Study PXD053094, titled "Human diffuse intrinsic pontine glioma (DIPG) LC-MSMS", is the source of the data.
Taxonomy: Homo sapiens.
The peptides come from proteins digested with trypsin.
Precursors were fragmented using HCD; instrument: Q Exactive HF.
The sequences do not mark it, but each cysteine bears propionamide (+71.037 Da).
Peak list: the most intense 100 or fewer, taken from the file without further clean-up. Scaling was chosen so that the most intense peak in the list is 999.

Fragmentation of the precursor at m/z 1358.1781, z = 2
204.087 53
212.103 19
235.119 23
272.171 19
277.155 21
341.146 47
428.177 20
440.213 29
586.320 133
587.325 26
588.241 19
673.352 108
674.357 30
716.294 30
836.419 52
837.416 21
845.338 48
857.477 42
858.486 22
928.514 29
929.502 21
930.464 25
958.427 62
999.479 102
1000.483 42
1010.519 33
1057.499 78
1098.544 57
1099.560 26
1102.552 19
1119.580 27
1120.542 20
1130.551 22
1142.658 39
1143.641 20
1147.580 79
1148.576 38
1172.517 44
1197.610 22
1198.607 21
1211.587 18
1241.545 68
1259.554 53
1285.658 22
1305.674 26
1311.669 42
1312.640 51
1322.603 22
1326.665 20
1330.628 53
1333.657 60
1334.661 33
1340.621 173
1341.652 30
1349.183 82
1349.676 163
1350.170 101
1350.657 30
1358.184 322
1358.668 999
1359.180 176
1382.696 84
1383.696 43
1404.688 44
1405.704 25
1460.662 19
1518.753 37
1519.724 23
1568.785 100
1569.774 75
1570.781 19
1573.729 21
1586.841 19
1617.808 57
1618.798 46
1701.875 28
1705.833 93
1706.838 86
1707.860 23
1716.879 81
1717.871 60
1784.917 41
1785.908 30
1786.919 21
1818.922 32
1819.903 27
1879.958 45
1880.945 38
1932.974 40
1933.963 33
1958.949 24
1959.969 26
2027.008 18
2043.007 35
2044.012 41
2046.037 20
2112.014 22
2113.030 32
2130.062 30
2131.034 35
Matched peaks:
586.32: y5
673.35: y6 +S
836.42: y7 +Y
999.48: y8 +Y
1098.54: y9 +V
1197.61: y10 +V
1311.67: y11 +N
1382.70: y12 +A
1568.79: y13 +W
1705.83: y14 +H
1818.92: y15 +L
1932.97: y16 +N
2046.04: y17 +L
277.16: b2 +YL
1010.52: b8
1147.58: b9 +H
1333.66: b10 +W
1404.69: b11 +A
1518.75: b12 +N
1617.81: b13 +V
1716.88: b14 +V
1879.96: b15 +Y
2043.01: b16 +Y
2130.06: b17 +S
1211.59: y20-17^2+
1130.55: b9-17
2112.01: b17-18
2113.03: b17-17
1119.58: a9
1349.18: precursor-18^2+
1349.68: precursor-17^2+
1358.18: precursor^2+
212.10: internal PN
341.15: internal PNE
428.18: internal SPNE
440.21: internal PNEV
587.33: y5 isotope
674.36: y6 isotope
837.42: y7 isotope
1000.48: y8 isotope
1148.58: b9 isotope
1198.61: y10 isotope
1334.66: b10 isotope
1350.17: precursor-17^2+ isotope
1383.70: y12 isotope
1618.80: b13 isotope
1706.84: y14 isotope
1717.87: b14 isotope
1933.96: y16 isotope
2044.01: b16 isotope
Proposed peptide: YLETYLNLHWANVVYYSPNEVK (secure)
Theoretical neutral mass: 2714.3381 Da | Error: +1.3 ppm | Intensity explained: 50% | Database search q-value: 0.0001 | Taxon: Homo sapiens | Stretches of unproven order: Y1-L2, E3-Y5, P18-K22